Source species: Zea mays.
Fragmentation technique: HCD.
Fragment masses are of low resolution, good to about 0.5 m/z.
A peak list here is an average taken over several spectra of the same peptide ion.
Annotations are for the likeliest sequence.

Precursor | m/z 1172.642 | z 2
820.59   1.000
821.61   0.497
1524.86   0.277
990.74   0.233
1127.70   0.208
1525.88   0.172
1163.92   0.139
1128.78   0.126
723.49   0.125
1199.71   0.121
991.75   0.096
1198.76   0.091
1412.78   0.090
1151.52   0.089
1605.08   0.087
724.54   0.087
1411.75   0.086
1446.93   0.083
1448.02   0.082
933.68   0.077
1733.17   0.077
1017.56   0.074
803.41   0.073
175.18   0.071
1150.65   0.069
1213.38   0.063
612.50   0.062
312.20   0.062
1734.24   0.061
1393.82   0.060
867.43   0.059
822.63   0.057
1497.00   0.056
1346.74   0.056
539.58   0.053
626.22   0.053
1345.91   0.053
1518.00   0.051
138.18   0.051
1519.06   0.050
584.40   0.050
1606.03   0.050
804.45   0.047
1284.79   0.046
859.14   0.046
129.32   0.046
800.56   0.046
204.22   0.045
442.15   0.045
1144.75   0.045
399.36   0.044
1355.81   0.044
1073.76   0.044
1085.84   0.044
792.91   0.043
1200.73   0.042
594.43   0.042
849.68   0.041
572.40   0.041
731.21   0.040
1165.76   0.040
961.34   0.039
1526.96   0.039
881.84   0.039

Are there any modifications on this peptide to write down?
No, there is none to report.

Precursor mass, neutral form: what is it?
The calculation (m/z − 1.00728) × 2 returns 2343.269 Da.

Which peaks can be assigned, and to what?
[(175.18, "y1"), (723.49, "y7"), (820.59, "y8"), (933.68, "y9"), (990.74, "y10"), (1127.70, "y11"), (1198.76, "y12"), (1345.91, "y13"), (1446.93, "y14"), (1518.00, "y15"), (1605.08, "y16"), (1733.17, "y17"), (1073.76, "y22^2"), (312.20, "b3"), (399.36, "b4"), (612.50, "b7"), (1411.75, "b15"), (1524.86, "b16"), (594.43, "b7-H2O"), (1199.71, "b13-H2O"), (1393.82, "b15-H2O"), (584.40, "a7"), (1163.92, "prec-H2O^2"), (821.61, "y8 isotope"), (991.75, "y10 isotope"), (1128.78, "y11 isotope"), (1346.74, "y13 isotope"), (1412.78, "b15 isotope"), (1448.02, "y14 isotope"), (1519.06, "y15 isotope"), (1525.88, "b16 isotope"), (1606.03, "y16 isotope"), (1734.24, "y17 isotope")]

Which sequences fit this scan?
TPISGGVQSATFAHGLPPPALAVR - 99%

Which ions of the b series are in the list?
b3, b4, b7, b15 and b16.

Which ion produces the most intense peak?
Assignment for m/z 820.59: y8, i.e. the last 8 residues (PPPALAVR), charge 1+.